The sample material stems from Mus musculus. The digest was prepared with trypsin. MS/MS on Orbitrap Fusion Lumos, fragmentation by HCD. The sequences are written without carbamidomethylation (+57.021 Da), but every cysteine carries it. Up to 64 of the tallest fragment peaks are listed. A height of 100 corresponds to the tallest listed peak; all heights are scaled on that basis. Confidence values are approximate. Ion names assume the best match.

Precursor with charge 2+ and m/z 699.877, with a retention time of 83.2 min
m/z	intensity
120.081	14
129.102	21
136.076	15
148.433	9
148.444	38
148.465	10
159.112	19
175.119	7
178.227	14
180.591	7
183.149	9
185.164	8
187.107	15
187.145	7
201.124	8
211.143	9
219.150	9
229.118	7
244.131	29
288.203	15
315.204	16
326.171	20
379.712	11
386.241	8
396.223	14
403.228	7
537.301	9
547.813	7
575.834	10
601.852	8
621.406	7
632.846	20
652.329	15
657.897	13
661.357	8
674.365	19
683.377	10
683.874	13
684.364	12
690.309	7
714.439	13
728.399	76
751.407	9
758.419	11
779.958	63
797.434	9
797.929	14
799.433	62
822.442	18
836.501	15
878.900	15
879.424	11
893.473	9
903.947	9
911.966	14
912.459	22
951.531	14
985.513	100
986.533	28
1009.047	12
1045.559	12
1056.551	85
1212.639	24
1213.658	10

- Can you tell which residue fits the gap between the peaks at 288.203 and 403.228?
  The gap amounts to 115.025; the matching residue is aspartate (D) at residue mass 115.027.

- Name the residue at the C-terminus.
  R, arginine.

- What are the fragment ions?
  175.119 -> y1, 288.203 -> y2, 403.228 -> y3, 728.399 -> y6, 799.433 -> y7, 985.513 -> y8, 1056.551 -> y9, 1212.639 -> y11, 187.107 -> b2, 244.131 -> b3, 396.223 -> b5-H2O, 159.112 -> a2, 326.171 -> internal PLD

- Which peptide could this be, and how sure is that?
    SVGVAWAPLDDLR, confident, 99%

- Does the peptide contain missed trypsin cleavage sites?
  Count: 0.